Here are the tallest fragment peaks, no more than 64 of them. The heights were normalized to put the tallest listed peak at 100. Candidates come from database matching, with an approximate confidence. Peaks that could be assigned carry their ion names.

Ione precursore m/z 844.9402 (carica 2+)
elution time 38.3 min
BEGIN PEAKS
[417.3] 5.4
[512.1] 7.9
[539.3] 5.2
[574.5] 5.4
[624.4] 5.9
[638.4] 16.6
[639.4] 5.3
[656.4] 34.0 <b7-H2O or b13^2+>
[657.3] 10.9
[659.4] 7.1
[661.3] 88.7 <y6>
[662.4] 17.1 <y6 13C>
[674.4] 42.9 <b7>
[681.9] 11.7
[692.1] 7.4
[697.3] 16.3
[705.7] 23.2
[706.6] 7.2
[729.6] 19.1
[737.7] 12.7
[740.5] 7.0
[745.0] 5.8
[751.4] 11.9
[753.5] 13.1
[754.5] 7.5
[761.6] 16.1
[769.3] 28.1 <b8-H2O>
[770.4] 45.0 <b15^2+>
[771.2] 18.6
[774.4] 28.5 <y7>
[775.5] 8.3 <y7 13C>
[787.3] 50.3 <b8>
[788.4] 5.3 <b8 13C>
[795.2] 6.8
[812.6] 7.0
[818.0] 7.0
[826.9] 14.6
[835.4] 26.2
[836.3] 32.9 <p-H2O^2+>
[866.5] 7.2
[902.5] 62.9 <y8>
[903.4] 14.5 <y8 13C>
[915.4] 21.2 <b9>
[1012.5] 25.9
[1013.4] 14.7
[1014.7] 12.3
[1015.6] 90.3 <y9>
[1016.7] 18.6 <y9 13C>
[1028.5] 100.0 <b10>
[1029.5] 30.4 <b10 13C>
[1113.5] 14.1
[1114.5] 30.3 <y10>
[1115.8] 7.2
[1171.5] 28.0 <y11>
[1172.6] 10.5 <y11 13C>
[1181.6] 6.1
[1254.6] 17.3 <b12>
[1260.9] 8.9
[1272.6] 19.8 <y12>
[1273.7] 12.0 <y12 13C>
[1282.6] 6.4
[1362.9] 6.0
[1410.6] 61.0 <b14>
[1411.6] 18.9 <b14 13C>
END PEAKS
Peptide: TTDVTGVIKLPEGVEM
Assignment confidence: 99%
Chemical formula: C73H125N17O26S; Calculated mass: 1687.8702 Da; Share of listed intensity explained: 69%; Cleavages seen: 10 of 15; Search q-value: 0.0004; Taxon: Acetobacterium wieringae; Neutral mass: 1687.866 Da; Stretches of unproven order: T1-V4, P11-E12, G13-V14

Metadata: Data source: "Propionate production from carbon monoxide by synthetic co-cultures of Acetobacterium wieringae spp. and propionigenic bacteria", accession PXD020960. The study's record names Acetobacterium wieringae and Anaerotignum neopropionicum DSM 3847. The sample: strain: Acetobacterium wieringae strain JM + Anaerotignum neopropionicum DSM 3847; material: cell pellet; treatment: carbon monoxide with 20 mM acetate; medium: basal medium with 1 mM formate, 0.1 g/L yeast extract, 20 mM acetate, CO/N2/CO2 (50:30:20) headspace; time: day 4; extract: SDS lysate, in-gel trypsin digest; fraction: gel slice 2. The enzyme used for digestion was trypsin. Precursors were fragmented using CID; instrument: LTQ Orbitrap. Fragments were measured at unit resolution, so match them within 0.5 m/z.